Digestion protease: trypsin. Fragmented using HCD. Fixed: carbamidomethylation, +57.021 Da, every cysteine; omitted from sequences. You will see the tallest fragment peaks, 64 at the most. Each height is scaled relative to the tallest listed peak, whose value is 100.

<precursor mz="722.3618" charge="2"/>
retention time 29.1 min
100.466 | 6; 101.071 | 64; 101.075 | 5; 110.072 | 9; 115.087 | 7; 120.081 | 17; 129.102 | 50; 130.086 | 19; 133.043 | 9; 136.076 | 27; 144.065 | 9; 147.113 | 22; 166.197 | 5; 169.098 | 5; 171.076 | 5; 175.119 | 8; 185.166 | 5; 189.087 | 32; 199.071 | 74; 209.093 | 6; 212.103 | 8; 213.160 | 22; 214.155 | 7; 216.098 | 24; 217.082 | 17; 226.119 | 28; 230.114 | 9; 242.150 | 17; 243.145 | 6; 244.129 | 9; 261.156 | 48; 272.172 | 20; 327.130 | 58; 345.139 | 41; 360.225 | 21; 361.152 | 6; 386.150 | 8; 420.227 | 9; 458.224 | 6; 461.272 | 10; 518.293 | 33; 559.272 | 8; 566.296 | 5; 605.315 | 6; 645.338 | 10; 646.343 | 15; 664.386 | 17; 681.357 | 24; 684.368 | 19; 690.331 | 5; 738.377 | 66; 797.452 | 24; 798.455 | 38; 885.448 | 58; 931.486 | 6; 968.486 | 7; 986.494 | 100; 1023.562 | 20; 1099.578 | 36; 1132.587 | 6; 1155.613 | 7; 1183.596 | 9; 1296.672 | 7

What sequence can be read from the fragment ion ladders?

Precursor m/z 722.3618 at 2+ works out to 1442.709 Da neutral mass.

For the y series, read from the C-terminus and start from water plus a proton (19.018):
y1 147.113: +128.095 = K
y2 261.156: +114.043 = N
y3 360.225: +99.069 = V
y4 461.272: +101.047 = T
y5 518.293: +57.021 = G
y6 681.357: +163.064 = Y
y7 738.377: +57.020 = G
y8 885.448: +147.071 = F
y9 986.494: +101.046 = T
y10 1099.578: +113.084 = L/I
From the final y ion to the full peptide (MH+): 344.14 = a gap, not read here

b series from the N-terminal end, starting value H+ (1.007):
b2 217.082: +216.075 = a gap, perhaps D + T, or E + S
b3 345.139: +128.057 = Q
b4 458.224: +113.085 = L/I
b5 559.272: +101.048 = T

Reading, N- to C-terminus: (216.075 Da)QLTFGYGTVNK (unresolved stretches are given as masses). Leu and Ile weigh the same, so both are written L.

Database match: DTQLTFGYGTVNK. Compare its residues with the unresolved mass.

Gap 216.075 -> DT (216.075)
The peptide's calculated mass is 1442.704 Da.

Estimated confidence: 99%
Peak labels: y9 (986.494); b2-H2O (199.071); y7 (738.377); imm. Q (101.071); y8 (885.448); b3-H2O (327.130); y1-H2O (129.102); y2 (261.156); b3 (345.139); y10 (1099.578); y5 (518.293); a2 (189.087); imm. Y (136.076); y6 (681.357); y1 (147.113); y3 (360.225); y1-NH3 (130.086); QL internal (242.150); imm. F (120.081); b2 (217.082); y4 (461.272); y2-NH3 (244.129); TQ internal (230.114); b5 (559.272); TQ-H2O internal (212.103); y9-H2O (968.486); QL-CO internal (214.155); y2-H2O (243.145); y11-H2O^2 (605.315); b4 (458.224)